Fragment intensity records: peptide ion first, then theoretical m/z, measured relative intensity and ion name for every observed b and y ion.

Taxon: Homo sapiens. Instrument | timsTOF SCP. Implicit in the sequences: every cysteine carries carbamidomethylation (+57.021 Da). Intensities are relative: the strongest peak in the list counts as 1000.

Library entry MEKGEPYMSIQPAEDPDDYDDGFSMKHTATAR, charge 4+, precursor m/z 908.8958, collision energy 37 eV
647.7939/1000 (b11^2)
583.7646/643 (b10^2)
483.7066/584 (b8^2)
796.3602/584 (b14^2)
857.8781/562 (y15^2)
661.3195/525 (y12^2)
1121.4713/518 (y20^2)
672.3021/503 (b6)
656.3475/496 (y6)
527.2227/467 (b9^2)
1002.5150/460 (y9)
1085.9528/445 (y19^2)
458.2451/438 (y8^2)
603.8060/438 (y11^2)
966.4059/438 (b8)
575.2494/431 (b5)
963.9180/423 (y17^2)
800.3646/416 (y14^2)
1169.9977/401 (y21^2)
915.3916/394 (y16^2)
418.2408/372 (y4)
261.0904/365 (b2)
1321.6317/358 (y12)
853.8737/336 (b15^2)
915.4829/328 (y8)
1017.4270/328 (b18^2)
784.4424/299 (y7)
1021.4315/292 (y18^2)
347.2037/277 (y3)
1053.4380/277 (b9)
446.2068/212 (b4)
1166.5221/212 (b10)
519.2885/175 (y5)
389.1853/80 (b3)
835.3655/66 (b7)
1294.5806/66 (b11)

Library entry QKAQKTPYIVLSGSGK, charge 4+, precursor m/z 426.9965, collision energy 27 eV
435.2198/1000 (y5)
548.3038/824 (y6)
462.2635/784 (y9^2)
647.3723/704 (y7)
584.3515/624 (b5)
348.1878/528 (y4)
343.2032/368 (b6^2)
685.3992/360 (b6)
561.3137/216 (y11^2)
760.4564/72 (y8)

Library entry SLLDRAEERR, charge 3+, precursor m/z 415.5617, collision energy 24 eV
230.6350/1000 (y3^2)
466.2389/991 (y7^2)
522.7809/872 (y8^2)
331.2201/641 (y2)
429.2344/513 (b4)
785.4152/436 (b7)
579.3229/367 (y9^2)
457.7325/316 (b8^2)
408.7254/222 (y6^2)
660.3423/214 (y5)

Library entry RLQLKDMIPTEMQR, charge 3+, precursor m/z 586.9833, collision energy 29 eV
377.7321/1000 (b6^2)
499.7944/947 (b8^2)
381.1842/908 (y6^2)
761.3610/855 (y6)
398.2510/803 (b3)
998.5815/750 (b8)
443.2524/724 (b7^2)
511.3351/724 (b4)
434.2180/710 (y3)
664.3083/605 (y5)
754.4570/592 (b6)
639.4301/553 (b5)
563.2606/329 (y4)
885.4975/290 (b7)
874.4451/263 (y7)
663.3659/118 (b11^2)

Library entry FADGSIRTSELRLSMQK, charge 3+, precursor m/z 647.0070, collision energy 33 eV
896.4727/1000 (y16^2)
438.2602/934 (y7^2)
875.5131/887 (y7)
219.1128/773 (b2)
774.9299/755 (y13^2)
275.1714/660 (y2)
546.2975/660 (y9^2)
406.2119/623 (y3)
468.2327/623 (b9^2)
731.4139/576 (y12^2)
896.9542/566 (b16^2)
674.8719/538 (y11^2)
803.4407/500 (y14^2)
391.1612/490 (b4)
606.3279/472 (y5)
1091.5878/472 (y9)
860.9542/462 (y15^2)
832.9249/453 (b15^2)
1177.5848/453 (b11)
591.2773/443 (b6)
723.8886/425 (b13^2)
589.2960/387 (b11^2)
767.4046/387 (b14^2)
667.3466/340 (b12^2)
493.2439/330 (y4)
334.1397/283 (b3)
1064.5007/245 (b10)
762.4291/217 (y6)

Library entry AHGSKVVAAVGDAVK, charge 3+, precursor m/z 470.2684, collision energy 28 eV
353.1568/1000 (b4)
659.3723/739 (y7)
546.7935/659 (b12^2)
266.1248/551 (b3)
460.7693/507 (b10^2)
246.1812/493 (y2)
580.3202/478 (b6)
411.2350/457 (b9^2)
489.2668/449 (y5)
375.7165/442 (b8^2)
679.3886/442 (b7)
489.2800/427 (b11^2)
829.4778/427 (y9)
582.3120/377 (b13^2)
481.2518/370 (b5)
750.4257/348 (b8)
415.2425/326 (y9^2)
730.4094/297 (y8)
588.3351/275 (y6)
821.4628/225 (b9)
432.2453/203 (y4)
928.5462/196 (y10)
317.2183/181 (y3)
209.1033/80 (b2)

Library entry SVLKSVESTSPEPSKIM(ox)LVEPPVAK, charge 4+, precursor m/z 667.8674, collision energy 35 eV
515.3188/1000 (b5)
622.8221/700 (b12^2)
712.9127/646 (y13^2)
640.3665/591 (y6)
671.3484/555 (b13^2)
511.3239/545 (y5)
414.2711/527 (y4)
426.7631/500 (y8^2)
558.3008/500 (b11^2)
825.9604/473 (y15^2)
1018.5415/455 (b10)
743.4298/446 (b7)
614.3872/409 (b6)
830.4618/373 (b8)
777.4340/318 (y14^2)
372.2185/309 (b7^2)
1428.7217/264 (b14)
428.2867/245 (b4)
852.5189/236 (y8)
739.4349/209 (y7)